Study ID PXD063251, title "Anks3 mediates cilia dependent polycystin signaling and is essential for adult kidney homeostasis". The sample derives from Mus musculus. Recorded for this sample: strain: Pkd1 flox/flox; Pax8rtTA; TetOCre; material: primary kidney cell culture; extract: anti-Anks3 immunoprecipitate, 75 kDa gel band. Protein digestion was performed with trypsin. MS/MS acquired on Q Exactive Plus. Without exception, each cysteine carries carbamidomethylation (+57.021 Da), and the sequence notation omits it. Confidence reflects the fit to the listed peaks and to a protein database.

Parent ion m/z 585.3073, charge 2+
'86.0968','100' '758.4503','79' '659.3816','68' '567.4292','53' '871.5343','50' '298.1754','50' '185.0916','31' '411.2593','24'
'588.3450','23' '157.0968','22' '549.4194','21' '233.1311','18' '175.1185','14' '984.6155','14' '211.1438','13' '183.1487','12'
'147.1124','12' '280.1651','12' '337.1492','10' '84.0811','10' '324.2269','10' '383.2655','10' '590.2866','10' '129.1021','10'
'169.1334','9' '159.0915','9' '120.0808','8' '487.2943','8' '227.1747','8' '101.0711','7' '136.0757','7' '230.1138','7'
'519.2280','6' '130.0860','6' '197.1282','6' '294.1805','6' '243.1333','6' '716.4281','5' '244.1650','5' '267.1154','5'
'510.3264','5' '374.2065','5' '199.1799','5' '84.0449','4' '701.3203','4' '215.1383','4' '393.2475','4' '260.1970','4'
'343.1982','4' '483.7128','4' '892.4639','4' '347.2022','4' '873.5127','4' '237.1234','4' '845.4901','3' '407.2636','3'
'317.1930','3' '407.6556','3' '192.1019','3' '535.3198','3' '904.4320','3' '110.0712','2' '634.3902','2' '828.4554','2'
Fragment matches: immonium Q-NH3 at 84.0449, immonium K-NH3 at 84.0811, immonium L/I at 86.0968, immonium Q at 101.0711, immonium F at 120.0808, y1-H2O at 129.1021, y1-NH3 at 130.0860, y1 at 147.1124, b2-CH4SO at 197.1282, a2 at 233.1311, y2 at 294.1805, y3 at 407.2636, y4 at 535.3198, y5 at 634.3902, y7-CH4SO at 845.4901, y7-NH3 at 892.4639
Peptide: M(+15.99)LQM(+15.99)VQLFK (firm)
Modified residues: oxidation on M1 and oxidation on M4; Formula: C52H88N12O14S2; Monoisotopic mass: 1168.5984 Da; Error: +1.4 ppm; Matched intensity: 23%; Bonds covered: 5 of 8; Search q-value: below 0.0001; Source protein: SEC14 domain and spectrin repeat-containing protein 1 (Sestd1, Q80UK0); Protein positions: 493-501; Organism: Mus musculus; Neutral mass: 1168.600 Da; Stretches of unproven order: M1-M4